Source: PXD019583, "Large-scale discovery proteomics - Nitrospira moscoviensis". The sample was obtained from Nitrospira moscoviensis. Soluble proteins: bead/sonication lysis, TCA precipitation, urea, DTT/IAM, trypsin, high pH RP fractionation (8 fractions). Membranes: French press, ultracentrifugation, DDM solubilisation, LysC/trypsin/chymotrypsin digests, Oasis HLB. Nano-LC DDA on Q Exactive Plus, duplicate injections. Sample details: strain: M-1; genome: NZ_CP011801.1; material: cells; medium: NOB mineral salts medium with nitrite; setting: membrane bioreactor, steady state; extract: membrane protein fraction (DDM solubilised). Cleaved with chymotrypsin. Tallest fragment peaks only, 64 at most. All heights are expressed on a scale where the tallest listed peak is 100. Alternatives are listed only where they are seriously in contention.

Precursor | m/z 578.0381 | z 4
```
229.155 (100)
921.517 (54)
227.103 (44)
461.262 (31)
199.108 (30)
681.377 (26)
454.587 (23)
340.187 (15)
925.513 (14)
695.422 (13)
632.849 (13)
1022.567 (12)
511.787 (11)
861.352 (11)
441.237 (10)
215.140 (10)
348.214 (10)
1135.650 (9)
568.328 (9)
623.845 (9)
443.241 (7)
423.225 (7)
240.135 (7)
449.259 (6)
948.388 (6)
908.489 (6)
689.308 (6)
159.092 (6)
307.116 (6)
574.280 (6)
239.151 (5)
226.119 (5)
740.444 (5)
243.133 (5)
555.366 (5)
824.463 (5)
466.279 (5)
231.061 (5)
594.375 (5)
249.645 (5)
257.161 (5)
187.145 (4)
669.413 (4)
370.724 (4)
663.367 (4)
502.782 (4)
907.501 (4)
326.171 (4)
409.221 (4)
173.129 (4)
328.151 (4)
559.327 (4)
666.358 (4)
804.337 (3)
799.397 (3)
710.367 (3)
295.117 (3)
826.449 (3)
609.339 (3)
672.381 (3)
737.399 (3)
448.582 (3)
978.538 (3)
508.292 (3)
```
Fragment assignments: 466.279 is y3 +RKY; 594.375 is y4 +K; 695.422 is y5 +T; 348.214 is y5++; 824.463 is y6 +E; 921.517 is y7 +P; 461.262 is y7++; 1022.567 is y8 +T; 511.787 is y8++; 1135.650 is y9 +L; 568.328 is y9++; 632.849 is y10++ +E; 681.377 is y11++ +P; 454.587 is y11+++; 257.161 is b2 +KQ; 443.241 is b3 +W; 574.280 is b4 +M; 689.308 is b5 +D; 804.337 is b6 +D; 861.352 is b7 +G; 948.388 is b8 +S; 502.782 is y8-H2O++; 559.327 is y9-H2O++; 623.845 is y10-H2O++; 239.151 is b2-H2O; 240.135 is b2-NH3; 187.145 is internal LT-CO; 199.108 is internal TP; 215.140 is internal LT; 227.103 is internal PE; 231.061 is internal DD; 243.133 is internal EL; 328.151 is internal TPE; 340.187 is internal PEL; 441.237 is internal PELT; 740.444 is internal PETKRK; 159.092 is Imm-W
Sequence: KQWMDDGSPELTPETKRKY (prob. 99%)
PTMs: none
Theoretical neutral mass: 2308.1158 Da
Share of listed intensity explained: 67%
Cleavages seen: 15 of 18
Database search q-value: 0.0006
Precursor neutral mass: 2308.123 Da